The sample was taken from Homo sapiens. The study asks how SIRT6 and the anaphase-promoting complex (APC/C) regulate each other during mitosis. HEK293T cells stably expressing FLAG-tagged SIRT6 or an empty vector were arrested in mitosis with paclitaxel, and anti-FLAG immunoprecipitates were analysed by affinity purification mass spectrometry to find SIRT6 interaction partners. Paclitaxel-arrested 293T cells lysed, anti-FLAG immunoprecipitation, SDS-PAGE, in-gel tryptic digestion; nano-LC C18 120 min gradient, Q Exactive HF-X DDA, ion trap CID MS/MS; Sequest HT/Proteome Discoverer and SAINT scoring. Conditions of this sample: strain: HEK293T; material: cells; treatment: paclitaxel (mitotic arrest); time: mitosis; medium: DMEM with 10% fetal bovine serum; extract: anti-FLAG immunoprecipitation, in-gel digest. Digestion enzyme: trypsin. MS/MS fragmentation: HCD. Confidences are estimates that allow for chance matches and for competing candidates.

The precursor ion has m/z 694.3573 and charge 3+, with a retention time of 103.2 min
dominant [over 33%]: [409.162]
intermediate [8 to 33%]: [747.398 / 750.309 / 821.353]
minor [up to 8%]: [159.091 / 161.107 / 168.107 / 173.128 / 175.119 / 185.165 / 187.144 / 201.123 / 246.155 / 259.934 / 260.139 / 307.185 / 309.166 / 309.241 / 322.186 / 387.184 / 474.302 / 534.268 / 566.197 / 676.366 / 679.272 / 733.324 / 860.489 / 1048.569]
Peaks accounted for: 175.12 = y(1) +R | 474.30 = y(4) +IVS | 676.37 = y(6) +SD | 747.40 = y(7) +A | 860.49 = y(8) +I | 1048.57 = y(10) +ST | 566.20 = b(4) | 679.27 = b(5) +I | 750.31 = b(6) +A | 821.35 = b(7) +A
Leading candidate: (+57.02)-FMDDIAALVSTIASDIVSR
Certainty: 60%
Other possibilities: FM(+57.02)DDIAALVSTIASDIVSR (prob. 5%); another sequence or form (prob. 35%)
Same sequence; the site is what is uncertain.
Precursor neutral mass: 2080.050 Da